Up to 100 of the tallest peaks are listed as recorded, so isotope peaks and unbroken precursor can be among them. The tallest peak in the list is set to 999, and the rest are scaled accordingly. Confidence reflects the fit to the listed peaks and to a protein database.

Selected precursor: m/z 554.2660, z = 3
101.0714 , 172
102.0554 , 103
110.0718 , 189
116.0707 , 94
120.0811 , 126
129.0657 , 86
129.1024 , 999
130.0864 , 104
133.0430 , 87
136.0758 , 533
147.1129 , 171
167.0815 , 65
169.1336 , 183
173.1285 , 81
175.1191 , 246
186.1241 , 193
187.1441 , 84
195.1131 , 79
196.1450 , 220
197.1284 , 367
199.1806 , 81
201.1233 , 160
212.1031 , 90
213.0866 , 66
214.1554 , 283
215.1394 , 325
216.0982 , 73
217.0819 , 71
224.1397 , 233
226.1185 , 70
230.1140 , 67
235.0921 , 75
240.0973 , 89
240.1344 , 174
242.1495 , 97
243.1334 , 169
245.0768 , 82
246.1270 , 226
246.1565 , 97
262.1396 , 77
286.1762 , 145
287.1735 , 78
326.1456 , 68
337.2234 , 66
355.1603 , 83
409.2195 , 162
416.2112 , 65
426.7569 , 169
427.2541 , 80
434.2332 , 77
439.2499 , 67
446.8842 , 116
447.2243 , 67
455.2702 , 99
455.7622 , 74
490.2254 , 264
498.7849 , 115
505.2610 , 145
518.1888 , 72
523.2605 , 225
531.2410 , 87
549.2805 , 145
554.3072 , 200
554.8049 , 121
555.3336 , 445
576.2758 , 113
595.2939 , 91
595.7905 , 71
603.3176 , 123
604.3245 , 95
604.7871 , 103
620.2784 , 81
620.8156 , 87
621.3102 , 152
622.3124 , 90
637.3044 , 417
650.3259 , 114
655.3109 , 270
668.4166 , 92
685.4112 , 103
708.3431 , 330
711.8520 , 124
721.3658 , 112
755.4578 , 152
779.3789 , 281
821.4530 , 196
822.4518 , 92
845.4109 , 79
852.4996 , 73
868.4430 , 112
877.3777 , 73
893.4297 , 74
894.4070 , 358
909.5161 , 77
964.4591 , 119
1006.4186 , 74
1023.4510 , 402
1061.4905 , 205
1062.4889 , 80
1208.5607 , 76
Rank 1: QEYDESGPSIVH(ox)RK (confidence 70%) / other (confidence 30%)
Assignments: y1 at 147.1129, y5 at 668.4166, y6 at 755.4578, y7 at 852.4996, y7++ at 426.7569, y8 at 909.5161, y8++ at 455.2702, y9++ at 498.7849, y11++ at 620.8156, y1-H2O at 129.1024, y1-NH3 at 130.0864, y3-NH3 at 439.2499, b2-H2O at 240.0973, b4-H2O at 518.1888, a1 at 101.0714, a2 at 230.1140, Imm-E at 102.0554, Imm-H at 110.0718, Imm-Y at 136.0758

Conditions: Sampled organism(s): Dreissena rostriformis bugensis. The sample: material: digestive gland. The proteins underwent trypsin digestion. The spectra were recorded on Q Exactive HF-X.